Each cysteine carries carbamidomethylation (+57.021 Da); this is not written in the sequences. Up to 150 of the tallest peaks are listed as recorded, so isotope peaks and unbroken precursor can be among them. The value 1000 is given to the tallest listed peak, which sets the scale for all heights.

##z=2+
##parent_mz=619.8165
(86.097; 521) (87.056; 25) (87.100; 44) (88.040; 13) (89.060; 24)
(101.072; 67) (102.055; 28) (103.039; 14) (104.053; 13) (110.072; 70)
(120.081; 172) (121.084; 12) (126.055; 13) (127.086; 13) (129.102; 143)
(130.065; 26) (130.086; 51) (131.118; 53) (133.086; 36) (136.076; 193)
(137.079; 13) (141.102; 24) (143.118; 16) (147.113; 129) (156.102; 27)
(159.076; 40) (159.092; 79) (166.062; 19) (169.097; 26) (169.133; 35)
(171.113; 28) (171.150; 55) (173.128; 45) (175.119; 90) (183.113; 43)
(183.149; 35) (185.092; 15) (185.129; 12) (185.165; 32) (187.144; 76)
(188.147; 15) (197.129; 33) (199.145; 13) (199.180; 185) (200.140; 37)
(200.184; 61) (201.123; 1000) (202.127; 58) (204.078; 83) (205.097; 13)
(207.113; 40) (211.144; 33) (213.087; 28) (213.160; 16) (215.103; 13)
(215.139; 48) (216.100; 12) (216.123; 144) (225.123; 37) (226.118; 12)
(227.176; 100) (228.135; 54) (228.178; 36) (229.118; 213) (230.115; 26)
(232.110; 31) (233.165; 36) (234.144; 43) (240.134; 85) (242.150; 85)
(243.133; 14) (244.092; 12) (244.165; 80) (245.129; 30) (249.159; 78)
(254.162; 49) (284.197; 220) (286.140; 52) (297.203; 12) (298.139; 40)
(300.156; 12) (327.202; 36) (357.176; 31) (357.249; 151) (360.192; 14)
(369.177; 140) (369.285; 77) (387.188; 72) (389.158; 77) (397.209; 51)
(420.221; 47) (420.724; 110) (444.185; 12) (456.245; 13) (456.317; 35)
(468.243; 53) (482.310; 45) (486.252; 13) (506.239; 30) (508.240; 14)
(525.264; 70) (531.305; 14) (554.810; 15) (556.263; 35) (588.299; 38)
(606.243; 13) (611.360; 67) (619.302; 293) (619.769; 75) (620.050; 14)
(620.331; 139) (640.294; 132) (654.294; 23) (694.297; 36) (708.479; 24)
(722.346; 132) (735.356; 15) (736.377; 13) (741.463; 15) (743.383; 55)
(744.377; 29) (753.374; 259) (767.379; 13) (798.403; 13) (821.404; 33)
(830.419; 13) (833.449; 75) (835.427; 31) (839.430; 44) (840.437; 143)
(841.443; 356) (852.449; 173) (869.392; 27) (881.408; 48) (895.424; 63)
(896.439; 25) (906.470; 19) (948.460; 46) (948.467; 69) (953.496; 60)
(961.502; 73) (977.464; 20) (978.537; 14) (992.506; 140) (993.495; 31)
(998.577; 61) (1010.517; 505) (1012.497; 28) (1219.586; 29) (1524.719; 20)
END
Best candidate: DIGTVLDQYSK
Confidence in the match: secure
Modifications: none | Theoretical neutral mass: 1237.6190 Da | Precursor mass error: -0.5 ppm | Explained intensity: 44% | From protein: Uridine kinase-like protein 4 (UKL4, O65583) | Organism: Arabidopsis thaliana | Precursor neutral mass: 1237.618 Da | Order not fixed by the main ion series: D1-I2
Ion assignments:
y1 147.113
y2 234.144
y3 397.209
y4 525.264
y5 640.294
y6 753.374
y7 852.449
y8 953.496
y9 1010.517
b2 229.118
b3 286.140
b4 387.188
b5 486.252
y1-H2O 129.102
y1-NH3 130.086
y4-NH3 508.240
y7-NH3 835.427
y9-H2O 992.506
y9-NH3 993.495
b4-H2O 369.177
b5-H2O 468.243
a1 88.040
a2 201.123
internal IG-CO 143.118
internal GT 159.076
internal IG 171.113
internal VL-CO 185.165
internal VL 213.160
internal DQ-CO 216.100
internal DQ 244.092
internal LDQ 357.176
internal VLDQ 456.245
imm. L/I 86.097
imm. Q 101.072
imm. Y 136.076
imm. L/I isotope 87.100
imm. Y isotope 137.079
a2 isotope 202.127

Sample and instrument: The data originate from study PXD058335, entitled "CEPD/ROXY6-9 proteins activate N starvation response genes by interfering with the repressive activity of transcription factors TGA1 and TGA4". The sample derives from Arabidopsis thaliana. Sample details: strain: Col-0; material: root; treatment: biotin 150 µM, 1 h; extract: streptavidin pull-down of biotinylated proteins. Peptides were produced with trypsin as the protease. Spectrometer: Q Exactive HF. Fragment peaks have been charge-reduced to 1+ wherever their charge could be determined.